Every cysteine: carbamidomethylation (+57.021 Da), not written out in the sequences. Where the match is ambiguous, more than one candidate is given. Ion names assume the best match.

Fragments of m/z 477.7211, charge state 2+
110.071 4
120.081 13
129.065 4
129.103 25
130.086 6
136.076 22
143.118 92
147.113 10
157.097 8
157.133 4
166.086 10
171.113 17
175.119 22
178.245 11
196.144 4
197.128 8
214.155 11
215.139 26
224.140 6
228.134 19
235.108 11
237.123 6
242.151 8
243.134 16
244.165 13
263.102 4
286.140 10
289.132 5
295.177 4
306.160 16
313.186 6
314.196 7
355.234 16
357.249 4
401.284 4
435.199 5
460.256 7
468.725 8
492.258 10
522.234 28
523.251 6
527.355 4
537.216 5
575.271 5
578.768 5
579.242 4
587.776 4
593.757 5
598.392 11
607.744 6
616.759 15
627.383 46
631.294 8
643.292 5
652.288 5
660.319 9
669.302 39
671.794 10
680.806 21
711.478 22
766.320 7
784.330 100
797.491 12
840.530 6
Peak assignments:
175.119	y1
306.160	y2
435.199	y3
522.234	y4
669.302	y5
784.330	y6
171.113	b2
286.140	b3
289.132	y2-17
766.320	y6-18
143.118	a2
235.108	internal FS
263.102	internal DF
120.081	imm. F
First choice: GIDFSEMR
Confidence: 99%
Modified residues: none | Chemical formula: C40H63N11O14S | Error: -0.0 ppm | Intensity explained: 42% | Bond coverage: 6 of 7 | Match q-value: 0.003 | Taxon: Moorella thermoacetica | Neutral mass: 953.428 Da | Stretches of unproven order: G1-I2

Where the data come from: Derived from Moorella thermoacetica ATCC 39073. Conditions of this sample: strain: ATCC 39073. Proteins were cut into peptides with trypsin. MS instrument: Orbitrap Fusion Lumos | fragmentation: HCD.